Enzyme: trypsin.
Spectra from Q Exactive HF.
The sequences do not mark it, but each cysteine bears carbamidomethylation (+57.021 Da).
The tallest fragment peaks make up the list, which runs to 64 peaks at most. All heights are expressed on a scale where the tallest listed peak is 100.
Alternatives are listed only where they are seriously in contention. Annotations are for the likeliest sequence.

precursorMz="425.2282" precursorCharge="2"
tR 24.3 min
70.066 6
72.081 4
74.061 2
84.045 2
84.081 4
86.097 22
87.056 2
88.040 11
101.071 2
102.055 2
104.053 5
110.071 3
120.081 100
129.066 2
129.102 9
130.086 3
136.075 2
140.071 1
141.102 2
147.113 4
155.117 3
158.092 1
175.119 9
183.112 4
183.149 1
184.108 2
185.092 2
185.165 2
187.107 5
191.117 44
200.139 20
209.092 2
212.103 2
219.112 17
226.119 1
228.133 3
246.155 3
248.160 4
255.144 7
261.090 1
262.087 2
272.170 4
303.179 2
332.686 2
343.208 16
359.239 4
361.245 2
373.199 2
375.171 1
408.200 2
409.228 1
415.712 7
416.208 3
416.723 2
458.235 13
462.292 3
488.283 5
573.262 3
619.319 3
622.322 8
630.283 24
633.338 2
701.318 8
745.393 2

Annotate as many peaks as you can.
74.061 is imm T, 84.081 is imm K-NH3, 86.097 is imm L/I, 87.056 is a(1), 129.102 is y(1)-H2O, 130.086 is y(1)-NH3, 147.113 is y(1), 200.139 is a(2), 228.133 is b(2), 248.160 is y(2), 361.245 is y(3), 462.292 is y(4), 622.322 is y(5)

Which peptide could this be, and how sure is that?
NICTLTK - near certain

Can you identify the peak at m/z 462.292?
You are looking at y(4) at m/z 462.292, which corresponds to the last 4 residues (TLTK), charge 1+.

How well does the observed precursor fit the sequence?
The error is -0.9 ppm, given a calculated m/z of 425.2286.

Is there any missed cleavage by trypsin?
The peptide contains none.

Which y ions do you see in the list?
y1, y2, y3, y4 and y5.